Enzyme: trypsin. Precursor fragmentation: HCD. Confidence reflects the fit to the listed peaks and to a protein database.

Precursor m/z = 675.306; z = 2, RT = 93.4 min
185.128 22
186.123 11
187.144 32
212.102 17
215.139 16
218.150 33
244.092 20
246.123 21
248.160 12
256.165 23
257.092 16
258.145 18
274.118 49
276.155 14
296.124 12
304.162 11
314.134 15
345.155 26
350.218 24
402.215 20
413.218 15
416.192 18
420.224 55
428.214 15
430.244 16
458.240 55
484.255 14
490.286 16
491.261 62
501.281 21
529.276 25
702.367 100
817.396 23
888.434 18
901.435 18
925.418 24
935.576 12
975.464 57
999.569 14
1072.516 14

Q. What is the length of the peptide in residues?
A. Number of residues: 12.

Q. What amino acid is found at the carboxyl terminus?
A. Lysine, i.e. K.

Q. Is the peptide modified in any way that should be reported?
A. No, nothing to report.

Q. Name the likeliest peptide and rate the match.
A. GMWSADPDTIEK - 0.99

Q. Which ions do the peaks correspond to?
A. 276.155 -> y2, 490.286 -> y4, 702.367 -> y6, 817.396 -> y7, 888.434 -> y8, 975.464 -> y9, 258.145 -> y2-H2O, 296.124 -> int. PDT-H2O, 314.134 -> int. PDT, 345.155 -> int. WSA